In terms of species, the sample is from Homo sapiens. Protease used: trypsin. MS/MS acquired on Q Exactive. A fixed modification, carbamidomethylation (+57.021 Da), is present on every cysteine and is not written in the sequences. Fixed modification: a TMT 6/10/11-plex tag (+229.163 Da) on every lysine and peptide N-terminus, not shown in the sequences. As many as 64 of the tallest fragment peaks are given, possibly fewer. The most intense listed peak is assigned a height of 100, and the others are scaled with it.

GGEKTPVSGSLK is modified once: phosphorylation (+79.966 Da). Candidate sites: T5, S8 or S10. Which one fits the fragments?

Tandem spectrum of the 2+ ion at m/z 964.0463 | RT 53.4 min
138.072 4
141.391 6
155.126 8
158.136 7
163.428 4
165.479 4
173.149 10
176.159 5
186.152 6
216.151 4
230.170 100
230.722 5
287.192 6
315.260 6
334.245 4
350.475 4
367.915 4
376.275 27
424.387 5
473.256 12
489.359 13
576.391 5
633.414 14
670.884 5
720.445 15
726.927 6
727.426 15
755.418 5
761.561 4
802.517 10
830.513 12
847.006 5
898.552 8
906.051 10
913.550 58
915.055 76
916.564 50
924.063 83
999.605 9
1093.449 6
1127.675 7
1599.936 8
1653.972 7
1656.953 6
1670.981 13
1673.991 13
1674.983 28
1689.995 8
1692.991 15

For y5 at 720.445 and y7 at 916.564, T5 gives a match and placement on S8 gives none. y4 at 633.414, y5 at 720.445 and y7 at 916.564 can be matched with the modification on T5, but not with it on S10. Modified at T5: GGEKT(ph)PVSGSLK.

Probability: 0.99
Peaks accounted for:
intact tag	230.17
b1	287.19
y1	376.28
b3	473.26
y2	489.36
y3	576.39
y4	633.41
b10-H3PO4++	670.88
y5	720.45
b11-H3PO4++	727.43
a4	802.52
b4	830.51
y7-H2O	898.55
b5-H3PO4	913.55
prec-H3PO4++	915.06
y7	916.56
y8-H3PO4	999.61